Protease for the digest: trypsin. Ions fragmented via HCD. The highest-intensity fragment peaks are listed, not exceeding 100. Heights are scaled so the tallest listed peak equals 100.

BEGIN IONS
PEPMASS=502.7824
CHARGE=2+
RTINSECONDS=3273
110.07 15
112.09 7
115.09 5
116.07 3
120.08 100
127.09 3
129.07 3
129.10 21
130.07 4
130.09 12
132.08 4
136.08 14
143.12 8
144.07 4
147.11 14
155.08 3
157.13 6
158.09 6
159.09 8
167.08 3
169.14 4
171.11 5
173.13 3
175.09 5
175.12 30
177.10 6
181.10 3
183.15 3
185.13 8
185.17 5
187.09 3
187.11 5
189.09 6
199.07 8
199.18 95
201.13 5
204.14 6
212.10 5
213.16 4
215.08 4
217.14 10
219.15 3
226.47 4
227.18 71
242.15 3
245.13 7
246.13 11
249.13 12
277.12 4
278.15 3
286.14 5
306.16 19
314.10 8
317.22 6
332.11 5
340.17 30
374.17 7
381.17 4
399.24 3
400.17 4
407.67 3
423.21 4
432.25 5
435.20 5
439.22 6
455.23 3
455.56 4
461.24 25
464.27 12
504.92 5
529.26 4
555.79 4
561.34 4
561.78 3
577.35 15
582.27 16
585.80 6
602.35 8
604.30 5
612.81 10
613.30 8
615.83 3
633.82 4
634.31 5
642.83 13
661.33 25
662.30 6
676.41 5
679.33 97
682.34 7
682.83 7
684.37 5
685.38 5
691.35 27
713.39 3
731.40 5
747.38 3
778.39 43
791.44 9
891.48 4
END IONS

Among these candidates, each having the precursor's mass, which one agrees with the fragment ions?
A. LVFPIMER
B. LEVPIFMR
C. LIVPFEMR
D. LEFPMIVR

C, i.e. LIVPFEMR. Matched b and y ions stand at 4 for A, 3 for B, 9 for C and 2 for D.

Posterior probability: 99%
Fragment ions: 175.12 -> y1 +R, 306.16 -> y2 +M, 435.20 -> y3 +E, 582.27 -> y4 +F, 679.33 -> y5 +P, 340.17 -> y5²⁺, 778.39 -> y6 +V, 891.48 -> y7 +I, 227.18 -> b2 +LI, 158.09 -> y1-NH3, 662.30 -> y5-NH3, 199.18 -> a2, 185.17 -> internal IV-CO, 213.16 -> internal IV, 217.14 -> internal PF-CO, 245.13 -> internal PF, 249.13 -> internal FE-CO, 277.12 -> internal FE, 374.17 -> internal PFE, 112.09 -> Imm-R-NH3, 120.08 -> Imm-F